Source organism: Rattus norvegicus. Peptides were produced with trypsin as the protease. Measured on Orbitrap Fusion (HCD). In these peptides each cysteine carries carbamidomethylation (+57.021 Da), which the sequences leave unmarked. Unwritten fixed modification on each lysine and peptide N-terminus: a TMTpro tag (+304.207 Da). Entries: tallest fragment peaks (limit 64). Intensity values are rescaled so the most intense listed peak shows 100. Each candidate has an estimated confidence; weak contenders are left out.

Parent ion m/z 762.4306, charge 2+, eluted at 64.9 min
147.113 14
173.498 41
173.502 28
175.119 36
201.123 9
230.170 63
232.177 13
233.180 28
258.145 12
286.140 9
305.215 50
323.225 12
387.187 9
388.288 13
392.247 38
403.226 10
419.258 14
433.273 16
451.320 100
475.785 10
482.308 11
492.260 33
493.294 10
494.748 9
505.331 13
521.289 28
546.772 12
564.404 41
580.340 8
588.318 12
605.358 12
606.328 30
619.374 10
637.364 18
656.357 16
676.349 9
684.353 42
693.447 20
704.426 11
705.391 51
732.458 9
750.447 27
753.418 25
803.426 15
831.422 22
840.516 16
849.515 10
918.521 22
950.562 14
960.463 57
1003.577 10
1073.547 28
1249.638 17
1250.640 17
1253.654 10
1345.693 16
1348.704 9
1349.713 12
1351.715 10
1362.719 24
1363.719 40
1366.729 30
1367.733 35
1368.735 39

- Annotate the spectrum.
  451.320 [y_1 +K]; 564.404 [y_2 +L]; 693.447 [y_3 +E]; 840.516 [y_4 +F]; 1003.577 [y_5 +Y]; 392.247 [b_1 +S]; 521.289 [b_2 +E]; 684.353 [b_3 +Y]; 831.422 [b_4 +F]; 960.463 [b_5 +E]; 1073.547 [b_6 +L]; 493.294 [a_2]; 656.357 [a_3]; 803.426 [a_4]; 305.215 [whole tag]

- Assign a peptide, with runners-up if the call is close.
  SEYFELK [0.99]

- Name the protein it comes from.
  SLIT and NTRK-like family, member 4 (Slitrk4, A0A8I6AET5), residues 808 to 814.

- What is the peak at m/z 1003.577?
  The peak at m/z 1003.577 is the ion y_5, which here means the last 5 residues (YFELK), charge 1+.